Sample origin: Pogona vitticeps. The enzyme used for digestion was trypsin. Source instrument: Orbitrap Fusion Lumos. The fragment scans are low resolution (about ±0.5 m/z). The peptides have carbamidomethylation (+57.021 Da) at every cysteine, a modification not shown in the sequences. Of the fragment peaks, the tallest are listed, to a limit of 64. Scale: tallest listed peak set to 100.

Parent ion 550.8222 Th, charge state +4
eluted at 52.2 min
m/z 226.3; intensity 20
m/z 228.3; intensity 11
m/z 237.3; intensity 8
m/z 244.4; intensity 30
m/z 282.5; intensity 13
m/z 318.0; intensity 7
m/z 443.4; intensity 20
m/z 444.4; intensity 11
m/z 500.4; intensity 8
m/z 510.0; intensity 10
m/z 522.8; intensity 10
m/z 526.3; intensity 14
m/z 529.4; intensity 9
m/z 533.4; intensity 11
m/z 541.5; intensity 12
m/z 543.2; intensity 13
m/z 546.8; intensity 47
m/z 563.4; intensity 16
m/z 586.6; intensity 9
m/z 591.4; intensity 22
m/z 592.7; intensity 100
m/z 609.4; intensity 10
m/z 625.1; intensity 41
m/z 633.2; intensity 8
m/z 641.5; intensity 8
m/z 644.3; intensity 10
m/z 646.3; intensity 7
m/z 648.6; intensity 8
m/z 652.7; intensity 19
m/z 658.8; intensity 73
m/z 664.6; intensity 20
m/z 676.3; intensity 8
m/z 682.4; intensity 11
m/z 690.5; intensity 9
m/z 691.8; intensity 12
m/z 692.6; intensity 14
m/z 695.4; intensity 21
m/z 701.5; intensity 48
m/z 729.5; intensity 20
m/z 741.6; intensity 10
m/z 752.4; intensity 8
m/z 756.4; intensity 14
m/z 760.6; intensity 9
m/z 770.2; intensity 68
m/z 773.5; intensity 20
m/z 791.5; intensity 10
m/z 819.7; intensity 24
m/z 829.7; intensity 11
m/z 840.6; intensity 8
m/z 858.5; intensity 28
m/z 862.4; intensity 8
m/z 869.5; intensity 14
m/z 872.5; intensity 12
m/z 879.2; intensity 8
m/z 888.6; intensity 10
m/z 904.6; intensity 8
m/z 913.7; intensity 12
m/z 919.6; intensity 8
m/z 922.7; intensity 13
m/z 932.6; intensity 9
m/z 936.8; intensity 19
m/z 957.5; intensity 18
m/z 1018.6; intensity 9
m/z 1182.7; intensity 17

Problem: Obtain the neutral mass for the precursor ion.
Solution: Taking the proton mass 1.00728 off the m/z and then multiplying by 4 gives 2199.260 Da.

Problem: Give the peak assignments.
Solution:
244.4 y2 +PK
729.5 y7
858.5 y8 +E
957.5 y9 +V
1182.7 y11 +PK
648.6 y12^2+ +L
691.8 y13^2+ +S
741.6 y14^2+ +V
770.2 y15^2+ +G
819.7 y16^2+ +V
592.7 y17^3+ +H
936.8 y18^2+ +P
625.1 y18^3+
658.8 y19^3+ +T
228.3 b2 +VK
563.4 b5 +TPH
282.5 b5^2+
1018.6 b10
510.0 b10^2+
829.7 b16^2+
922.7 b18^2+ +VS
526.3 y5-NH3
641.5 y6-NH3
840.6 y8-H2O
913.7 b18-H2O^2+
543.2 y5 or y10^2+
586.6 b17^3+ or y17-H2O^3+
701.5 y20^3+ or b7-H2O
879.2 b17^2+ or y17-H2O^2+

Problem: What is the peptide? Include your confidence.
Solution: VKTPHVGVSLPKVEADVSLPK (0.99)

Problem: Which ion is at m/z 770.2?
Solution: Peak at m/z 770.2, assigned y15^2+: the last 15 residues (GVSLPKVEADVSLPK), charge 2+.